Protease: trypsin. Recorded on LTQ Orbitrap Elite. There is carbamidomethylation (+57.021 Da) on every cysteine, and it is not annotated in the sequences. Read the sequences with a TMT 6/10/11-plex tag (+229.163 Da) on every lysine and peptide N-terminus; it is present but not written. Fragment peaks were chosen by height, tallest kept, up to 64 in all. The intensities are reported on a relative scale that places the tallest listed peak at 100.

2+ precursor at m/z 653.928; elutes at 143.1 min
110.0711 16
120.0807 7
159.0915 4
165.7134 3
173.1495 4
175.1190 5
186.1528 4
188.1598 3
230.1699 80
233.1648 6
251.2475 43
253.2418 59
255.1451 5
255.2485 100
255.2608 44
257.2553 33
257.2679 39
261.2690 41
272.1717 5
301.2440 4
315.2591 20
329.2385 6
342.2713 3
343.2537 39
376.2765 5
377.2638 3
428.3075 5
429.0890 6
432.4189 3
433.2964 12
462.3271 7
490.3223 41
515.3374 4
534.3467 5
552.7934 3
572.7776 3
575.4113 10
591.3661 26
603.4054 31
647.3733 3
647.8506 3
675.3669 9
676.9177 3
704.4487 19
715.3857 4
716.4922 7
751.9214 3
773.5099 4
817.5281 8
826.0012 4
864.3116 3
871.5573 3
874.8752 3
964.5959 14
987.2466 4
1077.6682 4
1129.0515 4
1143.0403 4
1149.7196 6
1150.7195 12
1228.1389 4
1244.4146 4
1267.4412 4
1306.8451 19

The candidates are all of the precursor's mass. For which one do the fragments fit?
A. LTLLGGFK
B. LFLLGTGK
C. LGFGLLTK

B fits best. How many b and y ions match? 3 for A, 12 for B and 3 for C.

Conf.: 99%
Ions assigned:
120.08  imm(F)
230.17  intact tag
315.26  a1
343.25  b1
376.28  y1
433.30  y2
462.33  a2
490.32  b2
534.35  y3
575.41  a3
591.37  y4
603.41  b3
704.45  y5
716.49  b4
773.51  b5
817.53  y6
964.60  y7
1306.85  precursor